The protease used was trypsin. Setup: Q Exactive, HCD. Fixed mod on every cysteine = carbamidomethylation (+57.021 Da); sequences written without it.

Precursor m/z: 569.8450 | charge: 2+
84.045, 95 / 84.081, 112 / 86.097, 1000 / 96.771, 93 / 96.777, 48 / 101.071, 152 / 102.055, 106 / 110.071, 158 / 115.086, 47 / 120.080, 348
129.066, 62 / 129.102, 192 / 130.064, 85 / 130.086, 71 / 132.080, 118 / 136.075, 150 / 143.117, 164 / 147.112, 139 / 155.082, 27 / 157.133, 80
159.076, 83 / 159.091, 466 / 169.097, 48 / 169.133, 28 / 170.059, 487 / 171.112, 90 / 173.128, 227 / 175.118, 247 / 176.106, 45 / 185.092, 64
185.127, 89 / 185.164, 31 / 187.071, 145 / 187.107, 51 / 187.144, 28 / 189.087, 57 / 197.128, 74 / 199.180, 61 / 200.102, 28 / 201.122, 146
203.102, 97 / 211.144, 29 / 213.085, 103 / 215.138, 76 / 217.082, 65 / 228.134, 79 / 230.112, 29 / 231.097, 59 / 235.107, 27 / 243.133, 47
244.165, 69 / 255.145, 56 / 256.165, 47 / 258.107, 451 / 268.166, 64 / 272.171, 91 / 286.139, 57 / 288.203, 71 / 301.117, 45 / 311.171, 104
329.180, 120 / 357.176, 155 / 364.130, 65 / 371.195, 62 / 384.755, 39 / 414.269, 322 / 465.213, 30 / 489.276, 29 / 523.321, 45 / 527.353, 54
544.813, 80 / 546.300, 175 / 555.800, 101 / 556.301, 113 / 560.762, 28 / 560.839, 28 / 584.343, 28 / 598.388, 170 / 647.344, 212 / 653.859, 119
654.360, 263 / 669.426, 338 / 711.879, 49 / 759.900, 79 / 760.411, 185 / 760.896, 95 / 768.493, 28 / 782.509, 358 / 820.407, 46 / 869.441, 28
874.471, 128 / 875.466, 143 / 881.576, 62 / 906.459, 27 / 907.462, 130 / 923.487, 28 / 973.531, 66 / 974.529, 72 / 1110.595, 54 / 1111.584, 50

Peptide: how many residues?
12 residues.

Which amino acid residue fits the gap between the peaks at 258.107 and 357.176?
Gap 99.069: valine (V), residue mass 99.068.

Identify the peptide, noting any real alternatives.
ADAVLAALPAVK
How sure: confident, 99%
Competing matches: n/a

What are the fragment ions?
- immonium L/I, 86.097
- b3, 258.107
- y8, 782.509
- y7, 669.426
- y4, 414.269
- y1-18, 129.102
- y6, 598.388
- b4, 357.176
- b2, 187.071
- y1, 147.112
- a4, 329.180
- immonium K-17, 84.081
- a2, 159.076
- y1-17, 130.086
- internal-PAV, 268.166
- y9, 881.576
- internal-DAV, 286.139
- y5, 527.353
- internal-LAA, 256.165
- a3, 230.112
- precursor-18^2+, 560.839
Likely co-fragmented peptide: WPDPVHVNITGGGVTR, charge 3, m/z 568.97; its peaks: y1 175.118, y5 489.276, y6 546.300, y7 647.344, y9 874.471, y10 973.531, y11 1110.595